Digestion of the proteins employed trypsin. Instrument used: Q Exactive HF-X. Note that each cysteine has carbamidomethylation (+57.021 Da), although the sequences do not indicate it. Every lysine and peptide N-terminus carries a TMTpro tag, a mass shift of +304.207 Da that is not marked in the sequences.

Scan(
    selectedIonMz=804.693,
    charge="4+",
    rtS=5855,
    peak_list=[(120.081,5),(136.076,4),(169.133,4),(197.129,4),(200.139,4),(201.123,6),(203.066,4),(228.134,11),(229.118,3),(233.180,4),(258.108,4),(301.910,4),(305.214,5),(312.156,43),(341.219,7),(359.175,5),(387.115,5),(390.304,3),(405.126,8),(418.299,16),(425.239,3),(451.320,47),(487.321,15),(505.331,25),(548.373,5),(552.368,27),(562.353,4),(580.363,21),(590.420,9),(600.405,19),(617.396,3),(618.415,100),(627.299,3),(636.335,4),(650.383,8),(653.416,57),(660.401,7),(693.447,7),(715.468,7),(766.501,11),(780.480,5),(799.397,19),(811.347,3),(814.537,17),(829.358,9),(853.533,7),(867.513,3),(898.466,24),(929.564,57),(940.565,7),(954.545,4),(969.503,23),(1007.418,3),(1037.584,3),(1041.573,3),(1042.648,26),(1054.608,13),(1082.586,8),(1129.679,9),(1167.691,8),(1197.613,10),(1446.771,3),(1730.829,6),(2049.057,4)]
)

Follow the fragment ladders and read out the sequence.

Neutral mass 3214.743 Da (precursor m/z 804.693, 4+).

y series, C-terminal residue first, counted from water plus a proton (19.018):
y1 451.320: +432.302 = K(+304.21)
y2 552.368: +101.048 = T
y3 653.416: +101.048 = T
y4 766.501: +113.085 = L/I
y5 853.533: +87.032 = S
y6 940.565: +87.032 = S
y7 1054.608: +114.043 = N
y8 1167.691: +113.083 = L/I
Gap between the last y ion and the whole peptide (MH+): 2048.06 = an unassigned stretch

Reading from the N-terminal end, the b series starts at a proton (1.007):
b1 418.299: +417.292 = L/I with the terminal +304.21
b2 505.331: +87.032 = S
b3 618.415: +113.084 = L/I
b4 715.468: +97.053 = P
b5 814.537: +99.069 = V
b6 929.564: +115.027 = D
b7 1042.648: +113.084 = L/I
b8 1129.679: +87.031 = S
b(n) 1446.771: +317.092 = an unassigned stretch
b(n) 2049.057: +602.286 = an unassigned stretch

These steps get as far as LSLPVDLS{317.092}{602.286}LNSSLTTK, leaving the gaps open. L stands for leucine or isoleucine, which have the same mass.

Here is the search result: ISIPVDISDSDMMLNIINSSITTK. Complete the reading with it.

317.092: DSD, 317.086 by calculation
602.286: MMLNI, 602.292 by calculation
The peptide's calculated mass is 3214.733 Da.

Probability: 99%
Peak assignments:
451.320,y1
552.368,y2
653.416,y3
766.501,y4
853.533,y5
940.565,y6
1054.608,y7
1167.691,y8
418.299,b1
505.331,b2
618.415,b3
715.468,b4
814.537,b5
929.564,b6
1042.648,b7
1129.679,b8
1446.771,b11
2049.057,b16
1037.584,y7-NH3
487.321,b2-H2O
600.405,b3-H2O
390.304,a1
590.420,a3
169.133,int PV-CO
197.129,int PV
200.139,int LN-CO
201.123,int SI
203.066,int SD
228.134,int LN
229.118,int DI
312.156,int PVD
341.219,int LNI
359.175,int MLN
405.126,int SDSD
425.239,int IPVD
627.299,int PVDISD
305.214,intact tag